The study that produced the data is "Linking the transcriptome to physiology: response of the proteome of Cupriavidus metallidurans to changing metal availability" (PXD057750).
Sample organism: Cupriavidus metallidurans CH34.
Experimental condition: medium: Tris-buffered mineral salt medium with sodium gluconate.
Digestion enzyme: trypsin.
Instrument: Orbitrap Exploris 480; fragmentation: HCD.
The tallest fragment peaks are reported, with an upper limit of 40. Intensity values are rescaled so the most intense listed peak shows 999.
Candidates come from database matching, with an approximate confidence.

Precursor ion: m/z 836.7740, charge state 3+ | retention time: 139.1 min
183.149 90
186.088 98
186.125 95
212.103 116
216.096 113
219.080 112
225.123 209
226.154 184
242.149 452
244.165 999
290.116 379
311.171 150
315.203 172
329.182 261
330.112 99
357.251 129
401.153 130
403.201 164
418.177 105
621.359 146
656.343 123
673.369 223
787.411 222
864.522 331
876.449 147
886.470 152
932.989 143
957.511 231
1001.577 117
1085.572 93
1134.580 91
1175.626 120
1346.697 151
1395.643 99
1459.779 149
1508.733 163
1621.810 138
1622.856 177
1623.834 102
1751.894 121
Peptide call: IQSMAIIEYLDETHPEPALLPK - 99%
PTMs: none
Molecular formula: C114H182N26O35S
Precursor mass error: +0.8 ppm
Backbone bonds with an ion: 11 of 21
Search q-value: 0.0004
Observed mass: 2507.300 Da
Specificity: one end was not made by the enzyme
Explained peaks:
mz,ion
244.17,y2+
242.15,b2+
290.12,int SMA
864.52,y8+
329.18,b3+
225.12,b2-NH3+
226.15,y2-H2O+
1622.86,y14+
403.20,int SMAI
886.47,b8+
1346.70,y12+
311.17,b3-H2O+
1459.78,y13+
876.45,y15++
621.36,int PEPALL
932.99,y16++
357.25,y3+
1751.89,y15+
1001.58,y9+
216.10,int QS
219.08,int SM
418.18,int QSMA